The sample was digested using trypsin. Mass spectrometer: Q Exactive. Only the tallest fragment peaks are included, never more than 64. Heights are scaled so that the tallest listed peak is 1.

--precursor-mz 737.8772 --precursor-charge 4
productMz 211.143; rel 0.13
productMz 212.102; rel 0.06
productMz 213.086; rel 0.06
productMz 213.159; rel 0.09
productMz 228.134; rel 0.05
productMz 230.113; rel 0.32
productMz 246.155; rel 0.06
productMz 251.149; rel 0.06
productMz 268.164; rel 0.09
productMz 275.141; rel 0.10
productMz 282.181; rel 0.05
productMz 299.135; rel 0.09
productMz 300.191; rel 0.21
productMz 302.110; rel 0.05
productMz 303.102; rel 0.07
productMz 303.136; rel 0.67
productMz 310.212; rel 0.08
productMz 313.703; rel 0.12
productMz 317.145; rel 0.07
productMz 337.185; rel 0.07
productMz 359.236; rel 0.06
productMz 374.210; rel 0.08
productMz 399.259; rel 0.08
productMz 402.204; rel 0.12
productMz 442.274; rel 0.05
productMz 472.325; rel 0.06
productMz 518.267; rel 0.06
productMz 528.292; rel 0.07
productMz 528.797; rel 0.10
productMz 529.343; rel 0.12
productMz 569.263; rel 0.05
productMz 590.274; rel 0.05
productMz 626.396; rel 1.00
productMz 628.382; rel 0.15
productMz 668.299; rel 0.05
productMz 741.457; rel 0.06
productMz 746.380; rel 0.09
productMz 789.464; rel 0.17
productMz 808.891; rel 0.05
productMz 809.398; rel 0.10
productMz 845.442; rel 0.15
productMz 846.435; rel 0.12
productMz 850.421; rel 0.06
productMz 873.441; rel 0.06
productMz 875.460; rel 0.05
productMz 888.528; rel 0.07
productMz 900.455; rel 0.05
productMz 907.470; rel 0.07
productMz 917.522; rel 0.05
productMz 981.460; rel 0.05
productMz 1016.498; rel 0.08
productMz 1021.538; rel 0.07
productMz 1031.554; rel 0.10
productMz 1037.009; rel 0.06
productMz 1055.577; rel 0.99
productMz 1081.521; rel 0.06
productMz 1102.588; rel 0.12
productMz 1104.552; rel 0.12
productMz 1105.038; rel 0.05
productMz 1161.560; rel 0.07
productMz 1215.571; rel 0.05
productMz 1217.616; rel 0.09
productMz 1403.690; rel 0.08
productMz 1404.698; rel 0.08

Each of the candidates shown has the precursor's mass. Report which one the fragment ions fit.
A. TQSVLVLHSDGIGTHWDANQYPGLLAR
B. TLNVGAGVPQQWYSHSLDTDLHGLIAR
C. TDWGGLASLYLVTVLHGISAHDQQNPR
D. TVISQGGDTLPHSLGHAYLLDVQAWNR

A, that is, TQSVLVLHSDGIGTHWDANQYPGLLAR.

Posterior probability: 0.99
Marked peaks: b(2)-H2O at 212.102; b(2)-NH3 at 213.086; int. GIG at 228.134; b(2) at 230.113; y(2) at 246.155; int. PGL at 268.164; int. SVL-H2O at 282.181; b(3)-H2O at 299.135; int. SVL at 300.191; y(6)++ at 313.703; b(3) at 317.145; y(3) at 359.236; int. SVLV at 399.259; y(4) at 472.325; y(5) at 529.343; y(6) at 626.396; b(7) at 741.457; y(7) at 789.464; y(8) at 917.522; b(19)++ at 1016.498; y(9) at 1031.554; y(10) at 1102.588; y(20)++ at 1104.552; y(11) at 1217.616; y(12) at 1403.690; y(12) isotope at 1404.698